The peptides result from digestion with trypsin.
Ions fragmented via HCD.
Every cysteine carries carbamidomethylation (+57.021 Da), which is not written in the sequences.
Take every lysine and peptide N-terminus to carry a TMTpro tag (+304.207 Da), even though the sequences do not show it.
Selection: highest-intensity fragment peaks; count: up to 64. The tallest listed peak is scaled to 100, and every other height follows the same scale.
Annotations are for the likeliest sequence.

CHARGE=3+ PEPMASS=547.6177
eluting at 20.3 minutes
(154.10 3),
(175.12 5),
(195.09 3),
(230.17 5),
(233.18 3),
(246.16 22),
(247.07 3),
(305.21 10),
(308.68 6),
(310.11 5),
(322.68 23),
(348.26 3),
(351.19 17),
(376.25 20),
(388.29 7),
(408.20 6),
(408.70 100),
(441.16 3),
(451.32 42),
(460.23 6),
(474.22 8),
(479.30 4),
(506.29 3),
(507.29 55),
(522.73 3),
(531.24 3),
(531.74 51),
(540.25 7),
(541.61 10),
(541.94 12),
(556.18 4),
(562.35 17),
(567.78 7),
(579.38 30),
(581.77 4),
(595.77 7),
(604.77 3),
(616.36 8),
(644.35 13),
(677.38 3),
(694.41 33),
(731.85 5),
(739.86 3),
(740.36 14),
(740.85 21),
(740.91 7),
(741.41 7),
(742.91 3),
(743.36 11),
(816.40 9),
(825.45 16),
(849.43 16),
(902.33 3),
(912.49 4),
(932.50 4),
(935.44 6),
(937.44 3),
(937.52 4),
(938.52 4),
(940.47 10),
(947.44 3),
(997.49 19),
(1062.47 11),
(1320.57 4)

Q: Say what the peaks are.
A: y1 +K = 451.32, y2 +Q = 579.38, y3 +D = 694.41, y4 +M = 825.45, y5 +D = 940.47, y6 +G = 997.49, y7^2 +H = 567.78, b1 +A = 376.25, b2 +M = 507.29, b3 +H = 644.35, b3^2 = 322.68, b4^2 +G = 351.19, b5 +D = 816.40, b5^2 = 408.70, b6 +M = 947.44, b6^2 = 474.22, b7 +D = 1062.47, b7^2 = 531.74, b8^2 +Q = 595.77, y2-17 = 562.35, y3-17 = 677.38, b7-18^2 = 522.73, a1 = 348.26, a2 = 479.30, a3 = 616.36, p-18^3 = 541.61, p-17^3 = 541.94, internal HG = 195.09, internal DM = 247.07, internal HGD = 310.11, internal MHGD = 441.16, tag ion = 305.21

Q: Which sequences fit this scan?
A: AMHGDMDQK - almost certain, 99%

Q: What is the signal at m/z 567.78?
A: The peak at m/z 567.78 comes from y7^2, that is, the last 7 residues (HGDMDQK), charge 2+.

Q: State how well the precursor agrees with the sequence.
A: The calculated value is m/z 547.6175, and the resulting error is +0.3 ppm.